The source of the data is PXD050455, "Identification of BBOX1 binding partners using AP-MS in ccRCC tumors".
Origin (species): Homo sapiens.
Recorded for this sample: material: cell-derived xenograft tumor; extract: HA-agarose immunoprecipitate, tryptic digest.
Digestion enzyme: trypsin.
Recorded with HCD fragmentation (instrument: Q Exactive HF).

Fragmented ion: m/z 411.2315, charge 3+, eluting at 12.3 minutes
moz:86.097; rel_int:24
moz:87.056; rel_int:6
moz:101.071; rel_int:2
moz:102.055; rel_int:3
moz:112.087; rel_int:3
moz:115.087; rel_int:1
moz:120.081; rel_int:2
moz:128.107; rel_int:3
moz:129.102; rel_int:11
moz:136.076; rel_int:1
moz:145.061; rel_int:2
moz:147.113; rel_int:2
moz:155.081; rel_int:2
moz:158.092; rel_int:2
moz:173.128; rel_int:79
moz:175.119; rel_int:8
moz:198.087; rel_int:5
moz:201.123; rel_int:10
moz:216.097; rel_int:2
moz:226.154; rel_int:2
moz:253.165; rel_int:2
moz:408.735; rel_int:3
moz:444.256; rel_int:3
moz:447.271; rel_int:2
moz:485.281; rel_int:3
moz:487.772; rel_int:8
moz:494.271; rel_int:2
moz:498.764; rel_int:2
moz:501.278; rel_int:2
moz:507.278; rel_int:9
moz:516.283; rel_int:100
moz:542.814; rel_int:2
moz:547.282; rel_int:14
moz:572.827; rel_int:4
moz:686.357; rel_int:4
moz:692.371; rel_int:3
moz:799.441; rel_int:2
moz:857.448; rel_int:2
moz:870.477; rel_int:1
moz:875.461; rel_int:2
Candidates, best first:
* SLVVFRNGDPK (high, 95%)
PTMs: none
Precursor error: +0.5 ppm
Neutral mass: 1230.673 Da
Stretches of unproven order: V3-F5, R6-N7, G8-P10
Peaks accounted for:
86.097	immonium L/I
87.056	immonium N
112.087	immonium R-NH3
120.081	immonium F
129.102	y1-H2O
147.113	y1
173.128	a2
201.123	b2
226.154	y2-H2O
408.735	b7 2+
507.278	y9-H2O 2+
516.283	y9 2+
572.827	y10 2+
686.357	y6
799.441	b7-NH3